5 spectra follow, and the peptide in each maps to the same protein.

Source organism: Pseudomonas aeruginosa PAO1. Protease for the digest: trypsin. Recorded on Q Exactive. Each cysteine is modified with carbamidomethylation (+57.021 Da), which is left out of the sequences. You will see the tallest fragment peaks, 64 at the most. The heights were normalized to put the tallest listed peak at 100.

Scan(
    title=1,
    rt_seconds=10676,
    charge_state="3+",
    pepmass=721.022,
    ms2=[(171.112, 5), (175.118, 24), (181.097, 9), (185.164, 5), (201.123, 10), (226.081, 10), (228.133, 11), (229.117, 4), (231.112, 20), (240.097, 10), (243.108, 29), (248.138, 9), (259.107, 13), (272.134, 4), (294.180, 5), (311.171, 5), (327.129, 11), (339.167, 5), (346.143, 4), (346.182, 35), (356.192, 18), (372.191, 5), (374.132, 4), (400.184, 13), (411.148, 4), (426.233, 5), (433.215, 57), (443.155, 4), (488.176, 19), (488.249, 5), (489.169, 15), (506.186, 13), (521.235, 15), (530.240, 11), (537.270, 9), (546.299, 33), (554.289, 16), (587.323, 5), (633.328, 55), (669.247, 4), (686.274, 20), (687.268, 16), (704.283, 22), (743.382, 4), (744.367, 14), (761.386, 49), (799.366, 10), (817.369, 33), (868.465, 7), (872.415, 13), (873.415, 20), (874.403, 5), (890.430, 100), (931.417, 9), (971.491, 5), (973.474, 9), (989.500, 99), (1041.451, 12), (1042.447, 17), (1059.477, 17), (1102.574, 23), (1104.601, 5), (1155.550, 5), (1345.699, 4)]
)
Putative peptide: QFDDPTLNQLVEQSLSGNR (0.99)
Labelled peaks:
y1: 175.118
SL internal: 201.123
LN internal: 228.133
VE internal: 229.117
NQ internal: 243.108
a2: 248.138
b2-NH3: 259.107
y2-NH3: 272.134
y3: 346.182
LNQ internal: 356.192
y7-H2O++: 372.191
b3-NH3: 374.132
PTLN internal: 426.233
y4: 433.215
b4-H2O: 488.176
b4: 506.186
y5: 546.299
PTLNQ internal: 554.289
y6: 633.328
b6-H2O: 686.274
b6-NH3: 687.268
b6: 704.283
y7-H2O: 743.382
y7-NH3: 744.367
y7: 761.386
b7-H2O: 799.366
b7: 817.369
y8-H2O: 872.415
y8-NH3: 873.415
y8: 890.430
b8: 931.417
y9-H2O: 971.491
y9: 989.500
b9-H2O: 1041.451
b9-NH3: 1042.447
b9: 1059.477
y10: 1102.574

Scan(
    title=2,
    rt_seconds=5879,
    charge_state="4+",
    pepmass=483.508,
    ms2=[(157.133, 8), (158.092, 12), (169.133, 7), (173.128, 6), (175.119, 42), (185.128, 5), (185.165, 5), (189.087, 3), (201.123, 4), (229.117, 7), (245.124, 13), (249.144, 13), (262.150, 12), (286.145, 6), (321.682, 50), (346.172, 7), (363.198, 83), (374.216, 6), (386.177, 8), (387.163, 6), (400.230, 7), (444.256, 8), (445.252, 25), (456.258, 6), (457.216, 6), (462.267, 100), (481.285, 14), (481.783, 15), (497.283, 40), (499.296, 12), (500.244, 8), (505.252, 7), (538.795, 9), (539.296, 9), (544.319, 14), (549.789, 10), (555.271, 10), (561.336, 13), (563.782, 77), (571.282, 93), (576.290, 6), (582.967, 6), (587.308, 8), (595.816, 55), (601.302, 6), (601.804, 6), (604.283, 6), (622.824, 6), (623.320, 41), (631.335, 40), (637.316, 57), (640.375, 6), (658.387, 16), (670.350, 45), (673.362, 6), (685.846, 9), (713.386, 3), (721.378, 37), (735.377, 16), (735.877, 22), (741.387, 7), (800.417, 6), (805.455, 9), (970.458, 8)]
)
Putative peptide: ALRDDVANDRFPVVTSR (0.99)
Labelled peaks:
a2: 157.133
y1-NH3: 158.092
VT-CO internal: 173.128
y1: 175.119
b2: 185.128
TS internal: 189.087
VT internal: 201.123
y2-NH3: 245.124
y2: 262.150
b5++: 286.145
y3-NH3: 346.172
y3: 363.198
NDR internal: 386.177
RDD internal: 387.163
y4-H2O: 444.256
b4: 456.258
ANDR internal: 457.216
y4: 462.267
y8++: 481.285
y8++ isotope: 481.783
LRDD internal: 500.244
y9++: 538.795
y9++ isotope: 539.296
b10-NH3++: 555.271
y5: 561.336
b10++: 563.782
b5: 571.282
y15+++: 582.967
y10-NH3++: 587.308
y10++: 595.816
y11-NH3++: 622.824
y11++: 631.335
b11++: 637.316
y6-H2O: 640.375
y6: 658.387
b6: 670.350
b12++: 685.846
b13++: 735.377
b13++ isotope: 735.877
b7: 741.387
y7: 805.455
b9: 970.458

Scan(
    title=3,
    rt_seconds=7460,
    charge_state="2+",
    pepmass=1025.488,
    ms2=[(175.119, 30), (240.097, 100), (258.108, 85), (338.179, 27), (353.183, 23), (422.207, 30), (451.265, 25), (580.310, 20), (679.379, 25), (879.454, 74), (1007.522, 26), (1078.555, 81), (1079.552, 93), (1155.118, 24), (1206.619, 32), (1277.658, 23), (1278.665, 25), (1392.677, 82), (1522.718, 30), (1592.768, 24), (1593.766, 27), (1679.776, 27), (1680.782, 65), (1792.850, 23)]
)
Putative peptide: EQLSAEDAQAQAEVELYR (0.99)
Labelled peaks:
y1: 175.119
b2-H2O: 240.097
b2: 258.108
y2: 338.179
b3-H2O: 353.183
y3: 451.265
y4: 580.310
y5: 679.379
y7: 879.454
y8: 1007.522
y9: 1078.555
y9 isotope: 1079.552
y10: 1206.619
y11: 1277.658
y11 isotope: 1278.665
y12: 1392.677
y14: 1592.768
y14 isotope: 1593.766
y15: 1679.776
y16: 1792.850

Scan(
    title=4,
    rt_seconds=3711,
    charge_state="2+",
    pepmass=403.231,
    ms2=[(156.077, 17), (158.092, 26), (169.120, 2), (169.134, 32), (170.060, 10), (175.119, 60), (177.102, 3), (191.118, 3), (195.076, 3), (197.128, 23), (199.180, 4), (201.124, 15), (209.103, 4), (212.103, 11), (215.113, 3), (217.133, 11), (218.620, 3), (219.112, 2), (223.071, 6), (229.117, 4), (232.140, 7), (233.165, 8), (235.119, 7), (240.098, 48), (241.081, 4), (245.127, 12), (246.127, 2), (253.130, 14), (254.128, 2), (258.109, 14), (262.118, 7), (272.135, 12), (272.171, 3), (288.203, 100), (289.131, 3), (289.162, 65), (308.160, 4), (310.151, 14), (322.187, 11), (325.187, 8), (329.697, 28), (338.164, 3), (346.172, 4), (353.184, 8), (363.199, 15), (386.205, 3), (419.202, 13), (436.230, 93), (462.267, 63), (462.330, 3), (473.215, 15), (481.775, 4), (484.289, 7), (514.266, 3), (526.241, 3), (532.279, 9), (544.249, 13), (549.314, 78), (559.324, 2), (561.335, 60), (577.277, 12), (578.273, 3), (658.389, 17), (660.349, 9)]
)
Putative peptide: FPVVTSR (0.98)
Labelled peaks:
y1-NH3: 158.092
y1: 175.119
a2: 217.133
b2: 245.127
y6++: 329.697
y3-NH3: 346.172
y3: 363.199
y4: 462.267
y5: 561.335
y6: 658.389

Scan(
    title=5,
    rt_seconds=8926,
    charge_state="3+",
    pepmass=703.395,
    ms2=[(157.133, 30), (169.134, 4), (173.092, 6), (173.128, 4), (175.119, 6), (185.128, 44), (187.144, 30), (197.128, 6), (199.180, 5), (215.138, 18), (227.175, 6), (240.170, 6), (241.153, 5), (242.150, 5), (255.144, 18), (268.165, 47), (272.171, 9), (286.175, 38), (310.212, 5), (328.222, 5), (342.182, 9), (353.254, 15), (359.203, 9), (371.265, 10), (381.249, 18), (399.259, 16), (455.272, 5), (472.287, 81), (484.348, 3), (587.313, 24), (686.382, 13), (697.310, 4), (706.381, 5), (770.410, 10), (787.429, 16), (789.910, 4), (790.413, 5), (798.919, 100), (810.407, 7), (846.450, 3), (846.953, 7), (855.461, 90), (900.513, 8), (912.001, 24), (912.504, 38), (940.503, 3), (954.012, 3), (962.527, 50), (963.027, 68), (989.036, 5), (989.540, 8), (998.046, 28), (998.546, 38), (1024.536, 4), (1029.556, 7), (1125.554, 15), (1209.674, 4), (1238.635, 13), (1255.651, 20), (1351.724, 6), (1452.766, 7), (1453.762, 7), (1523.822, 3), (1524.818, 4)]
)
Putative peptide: IATLLGQRPEELTVDLSPR (0.99)
Labelled peaks:
a2: 157.133
AT internal: 173.092
y1: 175.119
b2: 185.128
TL-CO internal: 187.144
TL-H2O internal: 197.128
LL-CO internal: 199.180
TL internal: 215.138
LL internal: 227.175
y2-NH3: 255.144
b3-H2O: 268.165
y2: 272.171
b3: 286.175
TLL-H2O internal: 310.212
TLL internal: 328.222
y3: 359.203
a4: 371.265
b4-H2O: 381.249
b4: 399.259
LGQR internal: 455.272
y4: 472.287
y5: 587.313
y6: 686.382
y12++: 706.381
y13++: 770.410
y7: 787.429
y14-H2O++: 789.910
y14-NH3++: 790.413
y14++: 798.919
y15-H2O++: 846.450
y15-NH3++: 846.953
y15++: 855.461
y8: 900.513
y16++: 912.001
y16++ isotope: 912.504
y17-NH3++: 954.012
y17++: 962.527
y17++ isotope: 963.027
y18-H2O++: 989.036
y18-NH3++: 989.540
y18++: 998.046
y18++ isotope: 998.546
y9: 1029.556
y11-NH3: 1238.635
y11: 1255.651

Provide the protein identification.
Multidrug efflux outer membrane protein OprN (oprN, Q9I0Y7).

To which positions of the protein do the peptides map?
QFDDPTLNQLVEQSLSGNR (62-80), ALRDDVANDRFPVVTSR (94-110), FPVVTSR (104-110), IATLLGQRPEELTVDLSPR (251-269), EQLSAEDAQAQAEVELYR (438-455).

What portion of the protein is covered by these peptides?
15% of the sequence (73 out of 472 residues).